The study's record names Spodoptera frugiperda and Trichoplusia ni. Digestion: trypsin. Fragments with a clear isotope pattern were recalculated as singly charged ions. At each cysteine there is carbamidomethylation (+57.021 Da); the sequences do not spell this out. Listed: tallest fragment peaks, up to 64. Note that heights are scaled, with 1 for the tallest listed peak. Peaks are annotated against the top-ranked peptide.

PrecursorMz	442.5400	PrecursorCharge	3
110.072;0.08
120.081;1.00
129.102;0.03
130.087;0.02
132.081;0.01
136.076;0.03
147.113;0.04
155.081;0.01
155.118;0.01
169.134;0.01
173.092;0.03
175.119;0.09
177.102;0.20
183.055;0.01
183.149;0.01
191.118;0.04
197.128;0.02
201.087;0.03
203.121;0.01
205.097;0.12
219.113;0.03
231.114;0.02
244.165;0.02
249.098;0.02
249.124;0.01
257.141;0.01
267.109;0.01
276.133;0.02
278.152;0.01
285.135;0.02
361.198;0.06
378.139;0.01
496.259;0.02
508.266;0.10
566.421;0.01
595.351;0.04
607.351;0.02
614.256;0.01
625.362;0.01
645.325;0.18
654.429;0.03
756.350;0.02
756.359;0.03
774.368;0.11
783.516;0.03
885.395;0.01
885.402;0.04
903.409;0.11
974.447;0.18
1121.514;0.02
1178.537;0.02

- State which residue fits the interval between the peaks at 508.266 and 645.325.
  The two peaks differ by 137.059; this matches histidine (H), residue mass 137.059.

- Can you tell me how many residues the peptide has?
  A total of 10 residues.

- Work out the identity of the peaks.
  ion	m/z
y1 +R	175.12
y2 +W	361.20
y3 +F	508.27
y4 +H	645.33
y5 +E	774.37
y6 +E	903.41
y7 +A	974.45
y8 +F	1121.51
y9 +G	1178.54
b2 +FG	205.10
y5-H2O	756.36
y6-H2O	885.40
a2	177.10
internal AE-CO	173.09
internal FA-CO	191.12
internal AE	201.09
internal FA	219.11
internal EH-H2O	249.10
internal HF-CO	257.14
internal EH	267.11
internal GFA	276.13
internal HF	285.14
imm H	110.07
imm F	120.08

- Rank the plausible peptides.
  #1 FGFAEEHFWR - firm

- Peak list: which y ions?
  y1, y2, y3, y4, y5, y6, y7, y8 and y9.

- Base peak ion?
  m/z 120.081 is due to imm F, that is, the immonium ion of phenylalanine.